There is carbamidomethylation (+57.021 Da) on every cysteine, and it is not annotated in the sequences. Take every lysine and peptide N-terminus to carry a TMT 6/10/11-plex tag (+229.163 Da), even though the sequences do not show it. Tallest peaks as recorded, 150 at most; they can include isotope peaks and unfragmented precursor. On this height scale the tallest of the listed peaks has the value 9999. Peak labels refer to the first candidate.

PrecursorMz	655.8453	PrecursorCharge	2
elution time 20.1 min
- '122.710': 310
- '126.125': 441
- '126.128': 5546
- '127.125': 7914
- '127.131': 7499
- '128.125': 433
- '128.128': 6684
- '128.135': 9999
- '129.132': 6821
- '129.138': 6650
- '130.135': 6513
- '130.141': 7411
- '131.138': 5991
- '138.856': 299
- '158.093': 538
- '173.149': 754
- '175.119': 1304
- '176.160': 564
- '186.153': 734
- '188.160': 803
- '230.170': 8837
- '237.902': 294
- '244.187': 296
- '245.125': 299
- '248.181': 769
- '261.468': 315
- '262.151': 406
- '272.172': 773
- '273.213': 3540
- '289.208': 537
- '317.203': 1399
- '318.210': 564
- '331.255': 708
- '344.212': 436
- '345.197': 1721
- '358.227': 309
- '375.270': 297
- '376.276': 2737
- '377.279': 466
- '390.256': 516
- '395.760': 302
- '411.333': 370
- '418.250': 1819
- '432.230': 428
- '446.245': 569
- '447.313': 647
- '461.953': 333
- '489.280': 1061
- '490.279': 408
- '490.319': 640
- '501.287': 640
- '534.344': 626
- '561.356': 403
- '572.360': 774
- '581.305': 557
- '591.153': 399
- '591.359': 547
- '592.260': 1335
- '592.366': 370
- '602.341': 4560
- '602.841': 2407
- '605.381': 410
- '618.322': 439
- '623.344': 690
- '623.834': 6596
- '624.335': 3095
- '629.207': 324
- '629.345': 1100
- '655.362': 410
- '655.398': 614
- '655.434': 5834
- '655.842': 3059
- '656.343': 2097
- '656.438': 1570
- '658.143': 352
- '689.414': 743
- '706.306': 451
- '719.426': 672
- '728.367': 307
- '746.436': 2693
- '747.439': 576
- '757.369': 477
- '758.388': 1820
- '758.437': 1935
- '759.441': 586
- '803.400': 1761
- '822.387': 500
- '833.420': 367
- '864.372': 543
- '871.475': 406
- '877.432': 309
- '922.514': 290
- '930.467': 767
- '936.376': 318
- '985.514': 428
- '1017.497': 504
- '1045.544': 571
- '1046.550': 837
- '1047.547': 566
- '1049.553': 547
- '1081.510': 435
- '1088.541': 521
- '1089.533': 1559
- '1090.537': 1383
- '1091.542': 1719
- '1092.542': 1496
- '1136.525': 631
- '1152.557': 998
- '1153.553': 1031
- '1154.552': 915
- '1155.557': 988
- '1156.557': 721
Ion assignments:
y1 376.276
y2 447.313
y3 534.344
y4 605.381
y5 719.426
b1 317.203
b3 592.260
b4 706.306
b6 864.372
a1 289.208
p(2+) 655.842
tag ion 230.170
tag reporter 126.125
tag reporter 126.128
tag reporter 127.125
tag reporter 127.131
tag reporter 128.125
tag reporter 128.128
tag reporter 128.135
tag reporter 129.132
tag reporter 129.138
tag reporter 130.135
tag reporter 130.141
tag reporter 131.138
y1 M+1 377.279
p(2+) M+1 656.343
Suggested sequence: SCDNASAK (prob. 0.90)
PTMs: only the fixed ones
Elemental formula: C47[13C]8H93N13[15N]2O19S
Error: +4.5 ppm
Explained intensity: 53%
Taxon: Mus musculus
Order not shown by the fragments: C2-D3

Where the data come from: Organism: Mus musculus. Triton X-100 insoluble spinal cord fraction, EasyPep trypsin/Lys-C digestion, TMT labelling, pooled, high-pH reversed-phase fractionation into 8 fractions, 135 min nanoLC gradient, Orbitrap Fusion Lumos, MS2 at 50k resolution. The sample: material: spinal cord, Triton X-100 insoluble fraction; extract: 0.5% Triton X-100 insoluble fraction. Protease: trypsin. The instrument was Orbitrap Fusion Lumos.